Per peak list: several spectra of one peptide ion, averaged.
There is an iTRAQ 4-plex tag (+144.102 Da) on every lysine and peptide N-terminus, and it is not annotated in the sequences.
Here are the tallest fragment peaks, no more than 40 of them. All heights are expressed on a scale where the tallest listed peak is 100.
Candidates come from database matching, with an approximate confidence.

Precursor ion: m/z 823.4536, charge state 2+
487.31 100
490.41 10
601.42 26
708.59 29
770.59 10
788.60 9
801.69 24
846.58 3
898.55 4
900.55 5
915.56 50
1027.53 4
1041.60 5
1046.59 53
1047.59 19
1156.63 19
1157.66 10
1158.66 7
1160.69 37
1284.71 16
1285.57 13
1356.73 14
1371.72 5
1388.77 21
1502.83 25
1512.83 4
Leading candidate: LNDLEDALQQAK
Conf.: confident, 99%
Modifications: only the fixed ones; Elemental formula: C65[13C]6H120N18[15N]2O24; Monoisotopic mass: 1644.8926 Da; Bond coverage: 6 of 11
Fragment annotation: y3+ +QAK (490.41), y8+ (1046.59), y11+ +NDL (1388.77), b3+ +LND (487.31), b7+ (915.56), b9+ +LQ (1156.63), b10+ +Q (1284.71), y4-NH3+ (601.42), y7-NH3+ (900.55), y11-NH3+ (1371.72), b7-NH3+ (898.55), y8+ 13C (1047.59), b9+ 13C (1157.66), b10+ 13C (1285.57)

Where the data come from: The sample originates from Arabidopsis thaliana. These are CID spectra. Low-resolution MS/MS; allow 0.5 m/z on fragment masses.